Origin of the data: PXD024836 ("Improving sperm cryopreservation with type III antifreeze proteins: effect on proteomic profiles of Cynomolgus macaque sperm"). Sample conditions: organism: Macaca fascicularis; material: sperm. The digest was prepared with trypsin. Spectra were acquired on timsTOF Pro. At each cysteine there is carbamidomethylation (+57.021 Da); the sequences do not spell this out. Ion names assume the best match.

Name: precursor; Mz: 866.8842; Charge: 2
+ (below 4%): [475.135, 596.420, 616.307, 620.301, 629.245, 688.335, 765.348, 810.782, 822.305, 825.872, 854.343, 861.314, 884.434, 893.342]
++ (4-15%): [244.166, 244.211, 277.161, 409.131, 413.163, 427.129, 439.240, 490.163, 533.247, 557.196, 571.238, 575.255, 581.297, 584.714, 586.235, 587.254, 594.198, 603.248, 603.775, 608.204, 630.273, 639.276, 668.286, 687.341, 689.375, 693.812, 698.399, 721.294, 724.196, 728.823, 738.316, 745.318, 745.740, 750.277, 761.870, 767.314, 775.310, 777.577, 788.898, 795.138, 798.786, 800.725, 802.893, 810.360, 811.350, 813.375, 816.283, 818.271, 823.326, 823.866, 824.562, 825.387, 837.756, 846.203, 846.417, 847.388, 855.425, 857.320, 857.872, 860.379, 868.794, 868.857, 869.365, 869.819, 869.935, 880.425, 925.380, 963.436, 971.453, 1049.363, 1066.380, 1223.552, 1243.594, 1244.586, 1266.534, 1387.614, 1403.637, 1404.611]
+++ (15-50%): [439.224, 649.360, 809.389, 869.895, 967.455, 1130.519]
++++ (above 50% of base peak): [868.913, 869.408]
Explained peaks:
439.224	y3
490.163	b5
575.255	a6
603.248	b6
649.360	y5
693.812	y11-NH3(2+)
809.389	y6
857.872	precursor-H2O(2+)
880.425	y7
967.455	y8
1130.519	y9
1243.594	y10
1244.586	y10 iso1
1403.637	y11
Putative peptide: SGGQCLYSACPIYTR
Confidence: confident
Close rivals: n/a
Molecular formula: C73H113N21O24S2
Bond coverage: 8 of 14
Order not fixed by the main ion series: S1-Q4, P11-I12, Y13-R15